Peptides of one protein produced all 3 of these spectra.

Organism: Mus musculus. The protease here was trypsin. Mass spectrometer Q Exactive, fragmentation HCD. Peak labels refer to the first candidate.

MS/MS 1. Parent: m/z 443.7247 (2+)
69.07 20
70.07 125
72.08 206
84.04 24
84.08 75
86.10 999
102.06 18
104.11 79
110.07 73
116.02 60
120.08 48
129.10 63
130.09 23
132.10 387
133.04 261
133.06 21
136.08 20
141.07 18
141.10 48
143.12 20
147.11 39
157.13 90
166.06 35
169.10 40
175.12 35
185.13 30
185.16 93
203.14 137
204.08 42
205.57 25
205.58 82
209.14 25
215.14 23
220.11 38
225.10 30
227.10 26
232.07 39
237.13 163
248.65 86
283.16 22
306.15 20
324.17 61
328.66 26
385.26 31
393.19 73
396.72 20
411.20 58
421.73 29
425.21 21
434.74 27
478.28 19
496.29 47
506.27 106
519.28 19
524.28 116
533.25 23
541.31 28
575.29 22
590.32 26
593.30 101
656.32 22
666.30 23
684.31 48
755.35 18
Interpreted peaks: 132.10 y1, 203.14 y2, 237.13 b2, 324.17 b3, 411.20 b4, 524.28 b5, 684.31 b6, 755.35 b7, 185.13 y2-H2O, 306.15 b3-H2O, 393.19 b4-H2O, 506.27 b5-H2O, 666.30 b6-H2O, 209.14 a2, 496.29 a5, 656.32 a6, 204.08 int(C(+57.02)A-CO), 225.10 int(HS), 232.07 int(C(+57.02)A), 425.21 int(HSSI), 72.08 imm(V), 86.10 imm(L/I), 110.07 imm(H), 133.04 imm(C(cam))
Top candidate: VHSSIC(+57.02)AL [0.99]

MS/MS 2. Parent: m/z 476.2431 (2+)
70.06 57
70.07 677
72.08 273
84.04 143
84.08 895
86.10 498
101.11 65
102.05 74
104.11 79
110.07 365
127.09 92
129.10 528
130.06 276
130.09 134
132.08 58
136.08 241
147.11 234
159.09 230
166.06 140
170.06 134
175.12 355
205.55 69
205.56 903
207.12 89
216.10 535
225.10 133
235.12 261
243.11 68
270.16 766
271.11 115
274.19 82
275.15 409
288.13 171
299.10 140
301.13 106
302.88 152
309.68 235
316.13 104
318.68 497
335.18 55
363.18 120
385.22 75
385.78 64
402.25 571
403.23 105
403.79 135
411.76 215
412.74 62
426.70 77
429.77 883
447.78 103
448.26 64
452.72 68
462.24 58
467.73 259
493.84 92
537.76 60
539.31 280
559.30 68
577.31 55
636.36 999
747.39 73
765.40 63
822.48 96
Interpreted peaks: 175.12 y1, 274.19 y2, 402.25 y4, 539.31 y5, 270.16 y5(2+), 636.36 y6, 318.68 y6(2+), 765.40 y7, 316.13 b2, 385.22 y4-NH3, 747.39 y7-H2O, 288.13 a2, 467.73 parent-NH3(2+), 363.18 int(PHGA), 462.24 int(PHGAV), 70.07 imm(P), 72.08 imm(V), 84.04 imm(E-H2O), 102.05 imm(E), 110.07 imm(H), 159.09 imm(W)
Top candidate: WEPHGAVR [0.99]

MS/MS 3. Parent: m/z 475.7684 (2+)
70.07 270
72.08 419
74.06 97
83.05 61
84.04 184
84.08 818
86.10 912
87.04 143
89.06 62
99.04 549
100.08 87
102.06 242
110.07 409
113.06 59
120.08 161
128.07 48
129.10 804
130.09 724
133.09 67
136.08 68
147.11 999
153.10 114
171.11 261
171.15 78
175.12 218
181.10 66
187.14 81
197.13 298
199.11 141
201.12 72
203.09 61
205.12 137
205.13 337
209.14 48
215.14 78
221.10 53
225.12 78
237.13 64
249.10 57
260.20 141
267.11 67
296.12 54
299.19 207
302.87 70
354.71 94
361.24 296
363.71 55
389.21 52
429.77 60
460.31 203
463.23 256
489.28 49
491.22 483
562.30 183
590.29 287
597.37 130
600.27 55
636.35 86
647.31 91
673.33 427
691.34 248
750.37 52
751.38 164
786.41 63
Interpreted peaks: 147.11 y1, 260.20 y2, 361.24 y3, 460.31 y4, 597.37 y5, 299.19 y5(2+), 363.71 y6(2+), 225.12 b2, 491.22 b4, 590.29 b5, 691.34 b6, 129.10 y1-H2O, 130.09 y1-NH3, 354.71 y6-H2O(2+), 673.33 b6-H2O, 786.41 b7-H2O, 84.04 a1, 197.13 a2, 463.23 a4, 562.30 a5, 187.14 int(TI-CO), 201.12 int(VT), 209.14 int(HV-CO), 215.14 int(TI), 237.13 int(HV), 249.10 int(EH-H2O), 267.11 int(EH), 72.08 imm(V), 74.06 imm(T), 84.08 imm(K-NH3), 86.10 imm(L/I), 102.06 imm(E), 110.07 imm(H)
Top candidate: (-17.03)-QLEHVTIK [0.99]

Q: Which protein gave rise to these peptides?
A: Laforin (Epm2a, Q9WUA5).

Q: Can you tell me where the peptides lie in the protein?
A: WEPHGAVR (32-39), QLEHVTIK (171-178), VHSSICAL (323-330).

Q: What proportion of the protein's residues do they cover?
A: Together they cover 24 out of 330 residues (7%).